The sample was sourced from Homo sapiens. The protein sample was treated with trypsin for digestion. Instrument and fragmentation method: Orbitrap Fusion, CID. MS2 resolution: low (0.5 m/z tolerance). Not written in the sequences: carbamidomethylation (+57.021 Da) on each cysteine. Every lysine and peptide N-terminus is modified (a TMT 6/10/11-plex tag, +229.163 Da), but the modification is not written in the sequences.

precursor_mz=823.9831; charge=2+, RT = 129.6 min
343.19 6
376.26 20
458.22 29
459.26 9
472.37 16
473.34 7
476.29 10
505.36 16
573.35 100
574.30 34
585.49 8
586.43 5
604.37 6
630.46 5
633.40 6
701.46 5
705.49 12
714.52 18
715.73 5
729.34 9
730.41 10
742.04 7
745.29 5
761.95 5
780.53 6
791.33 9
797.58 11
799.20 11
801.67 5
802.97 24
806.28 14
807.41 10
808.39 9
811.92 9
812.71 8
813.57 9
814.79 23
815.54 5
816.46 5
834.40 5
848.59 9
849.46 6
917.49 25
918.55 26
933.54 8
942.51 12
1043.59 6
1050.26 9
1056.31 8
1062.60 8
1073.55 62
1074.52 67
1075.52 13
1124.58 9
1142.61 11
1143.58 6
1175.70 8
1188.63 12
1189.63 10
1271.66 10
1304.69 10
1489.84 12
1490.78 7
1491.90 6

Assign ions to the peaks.
| m/z | ion |
|---|---|
| 376.26 | y1 |
| 505.36 | y2 |
| 604.37 | y3 |
| 705.49 | y4 |
| 834.40 | y5 |
| 933.54 | y6 |
| 1062.60 | y7 |
| 1175.70 | y8 |
| 1304.69 | y9 |
| 343.19 | b1 |
| 472.37 | b2 |
| 585.49 | b3 |
| 714.52 | b4 |
| 813.57 | b5 |
| 942.51 | b6 |
| 1043.59 | b7 |
| 1142.61 | b8 |
| 1271.66 | b9 |
| 1124.58 | b8-H2O |
| 473.34 | b2 isotope |
| 1143.58 | b8 isotope |

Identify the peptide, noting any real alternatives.
LELEVETVEK 0.99

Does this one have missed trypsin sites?
Missed cleavages: none.

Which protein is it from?
Protein HIRA (HIRA, P54198), residues 631 to 640.